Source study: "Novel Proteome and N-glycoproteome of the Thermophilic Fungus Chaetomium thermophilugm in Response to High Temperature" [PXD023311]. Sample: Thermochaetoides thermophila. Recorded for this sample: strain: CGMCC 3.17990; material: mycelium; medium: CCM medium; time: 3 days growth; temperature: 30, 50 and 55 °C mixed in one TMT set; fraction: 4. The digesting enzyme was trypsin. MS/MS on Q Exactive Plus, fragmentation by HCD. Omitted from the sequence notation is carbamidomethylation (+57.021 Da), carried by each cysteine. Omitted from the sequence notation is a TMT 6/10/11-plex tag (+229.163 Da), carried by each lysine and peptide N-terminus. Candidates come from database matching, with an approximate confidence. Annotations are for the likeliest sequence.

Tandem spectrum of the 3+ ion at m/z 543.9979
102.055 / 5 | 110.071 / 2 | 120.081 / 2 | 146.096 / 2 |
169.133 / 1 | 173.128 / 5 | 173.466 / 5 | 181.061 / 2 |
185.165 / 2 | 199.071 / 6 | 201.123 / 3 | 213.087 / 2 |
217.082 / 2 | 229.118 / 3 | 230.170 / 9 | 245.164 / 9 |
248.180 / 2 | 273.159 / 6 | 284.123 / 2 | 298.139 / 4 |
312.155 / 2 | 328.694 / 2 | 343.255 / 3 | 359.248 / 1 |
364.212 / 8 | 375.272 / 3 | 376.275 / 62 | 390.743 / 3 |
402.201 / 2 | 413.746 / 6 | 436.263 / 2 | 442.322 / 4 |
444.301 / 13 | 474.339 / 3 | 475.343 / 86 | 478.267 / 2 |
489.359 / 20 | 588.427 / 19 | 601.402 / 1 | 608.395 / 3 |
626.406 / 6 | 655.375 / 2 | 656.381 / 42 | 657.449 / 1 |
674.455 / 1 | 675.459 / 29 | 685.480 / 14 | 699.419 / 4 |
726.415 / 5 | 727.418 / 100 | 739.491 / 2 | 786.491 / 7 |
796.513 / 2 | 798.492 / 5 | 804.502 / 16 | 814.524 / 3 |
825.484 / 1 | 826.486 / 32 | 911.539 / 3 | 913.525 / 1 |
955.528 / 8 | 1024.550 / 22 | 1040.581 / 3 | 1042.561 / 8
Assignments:
m/z 376.275: y1 +K
m/z 475.343: y2 +V
m/z 588.427: y3 +L
m/z 675.459: y4 +S
m/z 804.502: y5 +E
m/z 343.255: b1 +I
m/z 444.301: b2 +T
m/z 656.381: b4 +PD
m/z 727.418: b5 +A
m/z 826.486: b6 +V
m/z 955.528: b7 +E
m/z 1042.561: b8 +S
m/z 359.248: y1-NH3
m/z 657.449: y4-H2O
m/z 786.491: y5-H2O
m/z 1024.550: b8-H2O
m/z 699.419: a5
m/z 798.492: a6
m/z 173.128: int. SL-CO
m/z 199.071: int. ES-H2O
m/z 201.123: int. SL
m/z 213.087: int. PD
m/z 217.082: int. ES
m/z 229.118: int. VE
m/z 284.123: int. PDA
m/z 102.055: immonium E
m/z 230.170: cleaved tag
Possible peptides: {"ITPDAVESLVK": "almost certain"}
Molecular formula: C68[13C]8H130N14[15N]2O22
Error: -2.2 ppm
Matched intensity: 78%
Bonds covered: 9 of 10
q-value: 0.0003
Protein match: Replication factor C subunit 3 (CTHT_0000720, G0RYV6)
Position in protein: 229-239
Organism: Chaetomium thermophilum
Observed mass: 1628.972 Da
Residues the ladder does not order: P3-D4